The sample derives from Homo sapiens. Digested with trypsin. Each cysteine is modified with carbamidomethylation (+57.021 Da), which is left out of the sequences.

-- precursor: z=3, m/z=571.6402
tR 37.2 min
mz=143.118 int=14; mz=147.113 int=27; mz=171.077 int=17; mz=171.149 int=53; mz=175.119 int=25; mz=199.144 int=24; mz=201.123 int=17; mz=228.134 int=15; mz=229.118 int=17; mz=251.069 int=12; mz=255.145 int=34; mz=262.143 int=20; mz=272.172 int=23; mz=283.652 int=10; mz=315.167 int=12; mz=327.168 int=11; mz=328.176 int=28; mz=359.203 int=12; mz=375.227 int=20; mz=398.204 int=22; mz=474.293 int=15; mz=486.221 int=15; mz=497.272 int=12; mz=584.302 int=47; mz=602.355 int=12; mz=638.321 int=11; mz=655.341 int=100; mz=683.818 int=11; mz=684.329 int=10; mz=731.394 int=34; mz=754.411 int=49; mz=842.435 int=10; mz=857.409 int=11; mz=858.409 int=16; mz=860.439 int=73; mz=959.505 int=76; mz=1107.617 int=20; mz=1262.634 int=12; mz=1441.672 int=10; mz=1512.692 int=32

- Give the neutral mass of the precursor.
  1711.899 Da, from (m/z − 1.00728) × 3.

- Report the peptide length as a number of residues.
  Residues: 15.

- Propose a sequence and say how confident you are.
  KEPTQAVVEEQVLDK, very strong

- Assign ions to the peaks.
  147.113 -> y1 | 171.149 -> internal VV-28 | 199.144 -> internal VV | 201.123 -> internal VE-28 | 228.134 -> internal QV | 229.118 -> internal VE | 262.143 -> y2 | 283.652 -> b5-18^2 | 327.168 -> internal PTQ | 328.176 -> b6^2 | 375.227 -> y3 | 398.204 -> internal PTQA | 474.293 -> y4 | 486.221 -> internal VEEQ | 497.272 -> internal PTQAV | 584.302 -> b5 | 602.355 -> y5 | 638.321 -> b6-17 | 655.341 -> b6 | 731.394 -> y6 | 754.411 -> b7 | 842.435 -> y7-18 | 860.439 -> y7 | 959.505 -> y8

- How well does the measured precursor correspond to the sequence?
  Calculation gives m/z 571.6404, hence an error of -0.3 ppm.